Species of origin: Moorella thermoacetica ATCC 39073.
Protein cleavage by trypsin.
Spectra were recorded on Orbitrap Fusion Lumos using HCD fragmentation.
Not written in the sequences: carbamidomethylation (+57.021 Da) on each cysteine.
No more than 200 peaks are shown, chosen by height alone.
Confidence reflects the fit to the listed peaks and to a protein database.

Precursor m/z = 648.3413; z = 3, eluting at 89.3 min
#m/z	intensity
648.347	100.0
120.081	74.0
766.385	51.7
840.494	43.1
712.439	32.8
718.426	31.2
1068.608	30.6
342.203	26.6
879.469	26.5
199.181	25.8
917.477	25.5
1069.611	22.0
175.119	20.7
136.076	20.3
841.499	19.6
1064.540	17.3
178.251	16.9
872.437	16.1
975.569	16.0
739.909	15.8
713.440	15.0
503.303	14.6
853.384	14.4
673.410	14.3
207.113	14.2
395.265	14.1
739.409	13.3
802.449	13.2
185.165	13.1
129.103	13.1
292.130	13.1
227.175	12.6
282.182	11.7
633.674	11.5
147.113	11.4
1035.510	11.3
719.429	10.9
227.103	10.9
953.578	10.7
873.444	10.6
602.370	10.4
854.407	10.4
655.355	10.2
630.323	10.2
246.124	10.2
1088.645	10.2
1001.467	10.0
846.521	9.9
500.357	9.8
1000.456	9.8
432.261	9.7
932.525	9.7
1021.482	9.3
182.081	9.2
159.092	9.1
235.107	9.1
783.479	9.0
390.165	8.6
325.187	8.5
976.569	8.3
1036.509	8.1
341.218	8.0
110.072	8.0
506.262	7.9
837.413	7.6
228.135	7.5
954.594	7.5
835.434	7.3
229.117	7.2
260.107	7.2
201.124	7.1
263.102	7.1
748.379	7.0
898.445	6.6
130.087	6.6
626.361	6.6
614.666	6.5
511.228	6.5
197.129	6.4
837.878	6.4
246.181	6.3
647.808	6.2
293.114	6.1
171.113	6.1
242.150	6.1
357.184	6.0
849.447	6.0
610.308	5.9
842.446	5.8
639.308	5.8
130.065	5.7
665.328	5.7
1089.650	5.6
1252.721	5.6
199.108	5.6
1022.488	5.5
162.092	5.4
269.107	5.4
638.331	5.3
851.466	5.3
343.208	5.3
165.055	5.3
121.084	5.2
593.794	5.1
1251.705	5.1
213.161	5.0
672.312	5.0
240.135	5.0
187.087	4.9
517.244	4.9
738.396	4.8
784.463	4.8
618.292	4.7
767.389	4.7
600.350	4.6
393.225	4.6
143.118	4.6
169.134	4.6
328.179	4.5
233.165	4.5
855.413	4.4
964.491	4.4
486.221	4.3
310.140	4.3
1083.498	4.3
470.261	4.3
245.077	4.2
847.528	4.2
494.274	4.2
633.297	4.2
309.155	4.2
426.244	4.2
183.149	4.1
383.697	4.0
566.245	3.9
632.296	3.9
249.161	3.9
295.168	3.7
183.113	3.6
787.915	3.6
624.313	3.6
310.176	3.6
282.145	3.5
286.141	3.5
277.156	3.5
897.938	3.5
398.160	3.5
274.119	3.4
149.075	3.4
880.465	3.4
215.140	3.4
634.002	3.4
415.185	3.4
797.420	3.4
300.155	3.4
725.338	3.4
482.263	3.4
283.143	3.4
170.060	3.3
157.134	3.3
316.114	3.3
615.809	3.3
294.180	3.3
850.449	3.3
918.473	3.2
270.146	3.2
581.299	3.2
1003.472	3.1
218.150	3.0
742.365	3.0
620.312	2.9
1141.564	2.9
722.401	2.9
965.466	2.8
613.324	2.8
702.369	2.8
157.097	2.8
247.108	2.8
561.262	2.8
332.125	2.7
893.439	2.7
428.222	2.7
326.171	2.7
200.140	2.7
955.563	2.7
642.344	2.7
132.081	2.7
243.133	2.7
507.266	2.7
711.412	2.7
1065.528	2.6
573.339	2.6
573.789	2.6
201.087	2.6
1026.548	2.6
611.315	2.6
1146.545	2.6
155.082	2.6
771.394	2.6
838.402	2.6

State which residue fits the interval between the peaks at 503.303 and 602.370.
A residue mass of 99.068, that of valine (V), matches the observed gap of 99.067.

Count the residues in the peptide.
18 residues long.

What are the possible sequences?
AAIHTSGQIFDEAVAWVK
Probability: 99%

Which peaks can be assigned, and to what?
120.08	imm(F)
766.39	b8
879.47	b9
917.48	y8
1064.54	y9
503.30	y4
673.41	y6
802.45	y7
129.10	y1-18
147.11	y1
602.37	y5
432.26	y3
159.09	imm(W)
110.07	imm(H)
835.43	y15-18^2
748.38	b8-18
130.09	y1-17
246.18	y2
242.15	int(AVA)
638.33	b7
121.08	imm(F) iso1
738.40	a8
767.39	b8 iso1
393.23	b4
494.27	b5
383.70	b8^2
282.15	int(EAV-18)
880.47	b9 iso1
415.19	int(DEAV)
300.16	int(EAV)
316.11	int(DEA)
918.47	y8 iso1
581.30	b6
620.31	b7-18
1141.56	b11
642.34	precursor-18^3
1026.55	b10
Likely interfering peptide: LLDLGAPDIIVR [z=2] - y1 175.12, b2 227.18, b3 342.20, y4 500.36, y6 712.44, y7 783.48, y8 840.49, y9 953.58, y10 1068.61